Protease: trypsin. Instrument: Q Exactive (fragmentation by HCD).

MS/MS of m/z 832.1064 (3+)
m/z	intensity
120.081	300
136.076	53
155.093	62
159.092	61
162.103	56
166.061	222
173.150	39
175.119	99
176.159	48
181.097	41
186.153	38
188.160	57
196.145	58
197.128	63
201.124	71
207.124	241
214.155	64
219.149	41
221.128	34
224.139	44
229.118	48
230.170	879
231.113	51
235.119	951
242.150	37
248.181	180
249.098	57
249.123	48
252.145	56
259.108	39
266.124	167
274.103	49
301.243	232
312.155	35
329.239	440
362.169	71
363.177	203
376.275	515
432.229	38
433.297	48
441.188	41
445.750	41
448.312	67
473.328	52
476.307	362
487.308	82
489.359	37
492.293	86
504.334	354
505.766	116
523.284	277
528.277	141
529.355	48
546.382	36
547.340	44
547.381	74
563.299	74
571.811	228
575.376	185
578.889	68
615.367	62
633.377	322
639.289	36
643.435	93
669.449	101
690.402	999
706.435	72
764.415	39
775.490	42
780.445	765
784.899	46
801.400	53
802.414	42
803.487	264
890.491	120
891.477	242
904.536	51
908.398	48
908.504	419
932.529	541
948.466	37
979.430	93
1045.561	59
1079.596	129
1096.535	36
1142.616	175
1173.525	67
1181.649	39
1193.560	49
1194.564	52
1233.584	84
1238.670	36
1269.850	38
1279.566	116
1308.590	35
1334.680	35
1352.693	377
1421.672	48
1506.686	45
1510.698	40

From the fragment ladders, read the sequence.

The uncharged mass of the precursor at m/z 832.1064 (3+) is 2493.297 Da.

Here is the y series, read from the C-terminus and starting from water plus a proton (19.018):
y1 376.275: +357.257 = K(+229.16)
y2 504.334: +128.059 = Q
y3 633.377: +129.043 = E
y4 780.445: +147.068 = F
y5 908.504: +128.059 = Q
y6 1045.561: +137.057 = H
y7 1142.616: +97.055 = P
Whole peptide (MH+) minus the last y ion: 1351.69 = an open gap

The b series is read from the N-terminus and starts from a proton (1.007):
b1 329.239: +328.232 = V with the terminal +229.16
b2 476.307: +147.068 = F
b3 575.376: +99.069 = V
b4 690.402: +115.026 = D
b5 803.487: +113.085 = L/I
b6 932.529: +129.042 = E
b7 1079.596: +147.067 = F
b ion 1352.693: +273.097 = a gap that fits C(+57.02) + L/I, or S + W (order open)

So far the sequence reads [+229.1629]-VFVDLEF(273.097 Da)PHQFEQK[+229.1629], with masses in place of the unread parts. I and L are not distinguished.

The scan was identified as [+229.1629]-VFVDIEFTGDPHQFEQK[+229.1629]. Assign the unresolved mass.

273.097 Da is TGD, whose residues add up to 273.096.
Total: 2493.295 Da calculated, 2493.297 Da from the precursor.

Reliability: very strong, 99%
Matched peaks: 120.081 F immonium, 201.124 int DI-CO, 207.124 int PH-CO, 221.128 int FT-CO, 229.118 int DI, 230.170 cleaved tag, 231.113 int FT-H2O, 235.119 int PH, 249.123 int FT, 266.124 int HQ, 274.103 int TGD, 301.243 a1, 329.239 b1, 362.169 int FVD, 363.177 int PHQ, 376.275 y1, 445.750 y5-H2O++, 448.312 a2, 476.307 b2, 487.308 y2-NH3, 504.334 y2, 523.284 y6++, 547.381 a3, 563.299 y7-NH3++, 571.811 y7++, 575.376 b3, 615.367 y3-H2O, 633.377 y3, 639.289 int PHQFE, 690.402 b4, 775.490 a5, 780.445 y4, 784.899 b12-H2O++, 803.487 b5, 890.491 y5-H2O, 891.477 y5-NH3, 904.536 a6, 908.504 y5, 932.529 b6, 1045.561 y6, 1079.596 b7, 1142.616 y7, 1334.680 b10-H2O, 1352.693 b10